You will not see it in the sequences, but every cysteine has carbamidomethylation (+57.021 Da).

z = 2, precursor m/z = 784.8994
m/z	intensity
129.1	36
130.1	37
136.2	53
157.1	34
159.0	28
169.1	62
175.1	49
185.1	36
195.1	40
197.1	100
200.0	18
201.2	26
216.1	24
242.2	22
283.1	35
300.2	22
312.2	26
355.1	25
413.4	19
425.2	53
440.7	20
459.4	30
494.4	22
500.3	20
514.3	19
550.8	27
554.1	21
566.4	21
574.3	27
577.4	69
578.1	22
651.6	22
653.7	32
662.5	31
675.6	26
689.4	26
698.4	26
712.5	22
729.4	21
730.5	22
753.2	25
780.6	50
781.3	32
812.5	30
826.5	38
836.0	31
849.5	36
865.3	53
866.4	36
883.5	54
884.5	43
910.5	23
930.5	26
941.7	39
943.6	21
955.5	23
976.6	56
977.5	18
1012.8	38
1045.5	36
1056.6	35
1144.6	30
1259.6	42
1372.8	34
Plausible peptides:
- PVIDVDQLDDVANR	0.99
Formula: C66H109N19O25
Calculated monoisotopic mass: 1567.7842 Da
Mass error: +0.0 ppm
Cleavages seen: 9 of 13
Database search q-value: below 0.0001
From protein: SnoaL-like domain-containing protein (MSMEI_2021, I7FZB7)
Protein positions: 2-15
Protein's organism: Mycolicibacterium smegmatis
Measured neutral mass: 1567.784 Da
Assigned peaks:
175.1  y1
459.4  y4
574.3  y5
689.4  y6
930.5  y8
1045.5  y9
1144.6  y10
1259.6  y11
1372.8  y12
197.1  b2
425.2  b4
157.1  y1-H2O
514.3  y9-H2O^2
169.1  a2

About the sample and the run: The sample was obtained from Mycolicibacterium smegmatis. Conditions of this sample: material: whole cells; medium: Middlebrook 7H9; time: mid-exponential phase (OD600 0.8); genotype: wild type. Proteins were cut into peptides with trypsin. MS used: Orbitrap Fusion. Fragments were measured at unit resolution, so match them within 0.5 m/z.